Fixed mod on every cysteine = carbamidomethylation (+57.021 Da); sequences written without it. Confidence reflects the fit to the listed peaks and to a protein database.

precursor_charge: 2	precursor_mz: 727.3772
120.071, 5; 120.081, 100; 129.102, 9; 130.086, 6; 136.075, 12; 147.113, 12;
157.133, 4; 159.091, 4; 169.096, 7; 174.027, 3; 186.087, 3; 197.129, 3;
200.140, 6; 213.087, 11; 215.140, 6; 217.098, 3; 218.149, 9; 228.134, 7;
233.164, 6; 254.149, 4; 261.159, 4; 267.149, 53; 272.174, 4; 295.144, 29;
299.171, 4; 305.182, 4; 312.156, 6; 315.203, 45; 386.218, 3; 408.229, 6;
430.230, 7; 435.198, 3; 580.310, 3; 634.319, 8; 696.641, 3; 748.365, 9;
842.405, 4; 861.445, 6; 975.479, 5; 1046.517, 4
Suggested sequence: FFLANLNGFDPAK
Assignment confidence: 99%
Elemental formula: C70H100N16O18 | Calculated monoisotopic mass: 1452.7402 Da | Explained intensity: 82% | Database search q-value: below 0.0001 | Protein match: Isoleucine--tRNA ligase (ileS, B4F2T5) | Location: 660-672 | Protein's organism: Proteus mirabilis | Observed mass: 1452.740 Da | Residues whose order the peaks leave open: A4-N5, G8-F9
Fragment assignments: y(1) 147.113, y(2) 218.149, y(3) 315.203, y(4) 430.230, y(6) 634.319, y(7) 748.365, y(8) 861.445, y(10) 1046.517, y(11)^2+ 580.310, b(2) 295.144, b(3) 408.229, y(1)-18 129.102, y(1)-17 130.086, y(2)-18 200.140, a(2) 267.149, internal PA 169.096, internal AN 186.087, internal DP 213.087, internal NL 228.134, internal FL-28 233.164, internal FL 261.159, internal LAN 299.171, imm(F) 120.081

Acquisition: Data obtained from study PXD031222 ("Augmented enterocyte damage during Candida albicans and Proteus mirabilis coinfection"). Species in the dataset: Candida albicans and Proteus mirabilis HI4320. Proteolysis was carried out with trypsin. Analysis was carried out on Q Exactive HF.